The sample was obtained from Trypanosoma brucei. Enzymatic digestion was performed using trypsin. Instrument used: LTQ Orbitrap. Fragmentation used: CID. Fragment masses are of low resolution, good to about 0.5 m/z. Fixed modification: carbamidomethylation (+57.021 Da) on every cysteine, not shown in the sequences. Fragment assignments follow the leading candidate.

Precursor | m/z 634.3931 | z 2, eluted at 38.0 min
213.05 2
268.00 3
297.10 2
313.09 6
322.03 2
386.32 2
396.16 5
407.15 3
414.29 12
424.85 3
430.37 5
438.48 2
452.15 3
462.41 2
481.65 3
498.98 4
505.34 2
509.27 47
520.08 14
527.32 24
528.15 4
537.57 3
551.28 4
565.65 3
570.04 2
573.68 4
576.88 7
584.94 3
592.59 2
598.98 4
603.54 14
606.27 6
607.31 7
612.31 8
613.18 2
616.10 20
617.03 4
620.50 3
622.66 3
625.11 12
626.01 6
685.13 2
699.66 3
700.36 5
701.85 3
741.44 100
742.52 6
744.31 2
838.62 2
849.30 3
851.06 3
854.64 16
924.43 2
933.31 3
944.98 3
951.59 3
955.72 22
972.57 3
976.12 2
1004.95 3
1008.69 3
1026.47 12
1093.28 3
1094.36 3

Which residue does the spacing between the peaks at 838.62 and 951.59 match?
Delta = 112.97; match: leucine or isoleucine (L/I) (residue mass 113.08).

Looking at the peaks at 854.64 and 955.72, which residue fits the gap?
The gap equals 101.08 and corresponds to threonine (T), which has a residue mass of 101.05.

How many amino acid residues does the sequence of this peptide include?
The peptide is 13 residues long.

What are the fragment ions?
313.09 [b4] | 386.32 [a5] | 396.16 [b5-H2O] | 414.29 [b5] | 430.37 [y4] | 509.27 [b6-H2O] | 527.32 [b6] | 528.15 [b6 iso1] | 741.44 [y7] | 742.52 [y7 iso1] | 838.62 [b9] | 854.64 [y8] | 951.59 [b10] | 955.72 [y9] | 1008.69 [y10-H2O] | 1026.47 [y10]

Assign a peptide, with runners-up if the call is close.
AGIATLPTLLAAR
P(correct): 0.99

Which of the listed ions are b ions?
b4, b5, b6, b9 and b10.

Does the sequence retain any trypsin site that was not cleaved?
No missed sites.